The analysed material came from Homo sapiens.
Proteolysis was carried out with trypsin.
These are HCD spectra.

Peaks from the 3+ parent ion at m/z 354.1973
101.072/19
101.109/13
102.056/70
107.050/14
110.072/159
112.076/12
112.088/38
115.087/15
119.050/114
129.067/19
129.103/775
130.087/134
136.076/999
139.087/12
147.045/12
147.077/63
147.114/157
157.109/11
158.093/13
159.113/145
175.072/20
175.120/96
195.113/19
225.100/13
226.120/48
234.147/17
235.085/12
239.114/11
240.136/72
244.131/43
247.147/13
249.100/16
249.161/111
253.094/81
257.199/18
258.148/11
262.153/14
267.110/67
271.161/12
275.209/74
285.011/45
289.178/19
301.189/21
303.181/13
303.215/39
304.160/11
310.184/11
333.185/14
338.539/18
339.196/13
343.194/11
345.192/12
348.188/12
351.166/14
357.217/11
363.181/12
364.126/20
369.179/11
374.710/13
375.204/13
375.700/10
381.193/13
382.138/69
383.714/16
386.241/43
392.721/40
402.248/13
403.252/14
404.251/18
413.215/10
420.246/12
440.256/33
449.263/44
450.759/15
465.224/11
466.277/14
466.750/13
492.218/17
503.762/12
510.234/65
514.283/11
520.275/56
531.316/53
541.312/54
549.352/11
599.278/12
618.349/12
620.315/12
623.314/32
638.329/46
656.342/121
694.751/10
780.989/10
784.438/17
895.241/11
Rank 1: YLKDHEKK
ID confidence: 90%
PTMs: none | Mass error: -1.2 ppm | Explained intensity: 73% | Source protein: Mitochondrial adenyl nucleotide antiporter SLC25A24 (SLC25A24, Q6NUK1) | Stretches of unproven order: none
Identified fragments:
ion	m/z
immonium K	101.11
immonium E	102.06
immonium H	110.07
y1-H2O	129.10
y1-NH3	130.09
immonium Y	136.08
y1	147.11
int(DH-CO)	225.10
int(HE-CO)	239.11
int(EK-H2O)	240.14
int(KD)	244.13
int(HE-H2O)	249.10
a2	249.16
int(DH)	253.09
y2-H2O	257.20
int(EK)	258.15
y4-H2O²⁺	262.15
int(HE)	267.11
y4²⁺	271.16
y2	275.21
int(LKD)	357.22
int(DHE-H2O)	364.13
int(KDH)	381.19
int(DHE)	382.14
y6-H2O²⁺	383.71
y3-H2O	386.24
y6²⁺	392.72
y3	404.25
y7-H2O²⁺	440.26
y7²⁺	449.26
int(KDHE)	510.23
b4	520.28
y4	541.31
y5-H2O	638.33
y5	656.34
y6	784.44